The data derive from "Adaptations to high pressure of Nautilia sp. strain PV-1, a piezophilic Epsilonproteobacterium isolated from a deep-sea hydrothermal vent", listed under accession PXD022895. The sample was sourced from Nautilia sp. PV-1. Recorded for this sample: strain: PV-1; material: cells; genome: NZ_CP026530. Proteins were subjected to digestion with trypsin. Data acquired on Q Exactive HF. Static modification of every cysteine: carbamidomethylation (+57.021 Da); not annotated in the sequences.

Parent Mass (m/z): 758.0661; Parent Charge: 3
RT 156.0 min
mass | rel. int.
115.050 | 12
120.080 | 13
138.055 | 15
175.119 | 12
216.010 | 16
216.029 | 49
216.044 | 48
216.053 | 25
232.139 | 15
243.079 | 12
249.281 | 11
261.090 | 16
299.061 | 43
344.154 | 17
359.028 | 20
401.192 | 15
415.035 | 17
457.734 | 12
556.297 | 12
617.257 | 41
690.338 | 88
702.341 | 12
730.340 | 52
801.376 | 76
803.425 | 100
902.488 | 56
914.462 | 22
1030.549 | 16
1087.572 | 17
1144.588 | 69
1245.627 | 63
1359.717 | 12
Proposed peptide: [Acetyl]-AM[Oxidation]LQDIAILTGGQVISEELGR - moderate
Neutral mass: 2271.176 Da
Fragment matches: 175.119 is y1 +R; 232.139 is y2 +G; 690.338 is y6; 803.425 is y7 +I; 902.488 is y8 +V; 1030.549 is y9 +Q; 1087.572 is y10 +G; 1144.588 is y11 +G; 1245.627 is y12 +T; 261.090 is b2 +[Acetyl]-AM[Oxidation]; 617.257 is b5 +LQD; 730.340 is b6 +I; 801.376 is b7 +A; 914.462 is b8 +I; 243.079 is b2-H2O; 702.341 is a6; 115.050 is internal GG; 344.154 is internal TGGQ